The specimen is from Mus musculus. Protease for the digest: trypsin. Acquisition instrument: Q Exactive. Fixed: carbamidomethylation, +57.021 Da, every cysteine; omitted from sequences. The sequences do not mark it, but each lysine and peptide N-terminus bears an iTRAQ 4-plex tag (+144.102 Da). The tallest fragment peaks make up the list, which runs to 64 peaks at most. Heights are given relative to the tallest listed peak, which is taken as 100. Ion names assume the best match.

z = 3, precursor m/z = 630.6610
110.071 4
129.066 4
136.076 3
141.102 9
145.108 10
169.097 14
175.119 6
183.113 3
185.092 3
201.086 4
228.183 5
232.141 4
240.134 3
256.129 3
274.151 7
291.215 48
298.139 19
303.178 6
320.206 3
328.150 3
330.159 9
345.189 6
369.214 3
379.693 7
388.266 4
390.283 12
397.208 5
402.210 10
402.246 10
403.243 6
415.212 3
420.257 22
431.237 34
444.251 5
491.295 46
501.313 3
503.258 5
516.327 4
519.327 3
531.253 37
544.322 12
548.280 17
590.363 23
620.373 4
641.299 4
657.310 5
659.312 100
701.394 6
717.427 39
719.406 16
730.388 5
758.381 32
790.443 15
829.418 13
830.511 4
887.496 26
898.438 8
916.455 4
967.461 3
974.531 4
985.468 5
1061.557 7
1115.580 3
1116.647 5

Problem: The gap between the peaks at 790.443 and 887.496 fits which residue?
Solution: Measured gap 97.053 versus residue mass 97.053: a match to proline (P).

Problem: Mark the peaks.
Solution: 659.312 b5 | 291.215 y1 | 491.295 y3 | 531.253 b4 | 758.381 b6 | 887.496 y7 | 590.363 y4 | 420.257 y2 | 298.139 int(PAE) | 719.406 y5 | 790.443 y6 | 169.097 int(PA) | 829.418 b7 | 145.108 intact tag | 402.210 b3 | 402.246 y2-H2O | 141.102 int(PA-CO) | 898.438 b8-H2O | 274.151 b1 | 1061.557 y9 | 701.394 y5-H2O | 345.189 b2 | 985.468 b9-H2O | 730.388 a6 | 503.258 a4 | 397.208 int(PAEV) | 444.251 y7²⁺ | 129.066 int(AG) | 641.299 b5-H2O | 974.531 y8 | 916.455 b8 | 201.086 int(AE) | 1115.580 y10-NH3 | 256.129 int(SPA) | 185.092 int(SP)

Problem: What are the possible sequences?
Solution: EAGEQVASSPAEVAEK (99%)

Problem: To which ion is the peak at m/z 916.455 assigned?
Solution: m/z 916.455 corresponds to b8, i.e. the first 8 residues (EAGEQVAS), charge 1+.

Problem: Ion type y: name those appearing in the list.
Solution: y1, y2, y3, y4, y5, y6, y7, y8 and y9.

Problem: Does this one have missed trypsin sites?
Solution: No missed cleavages.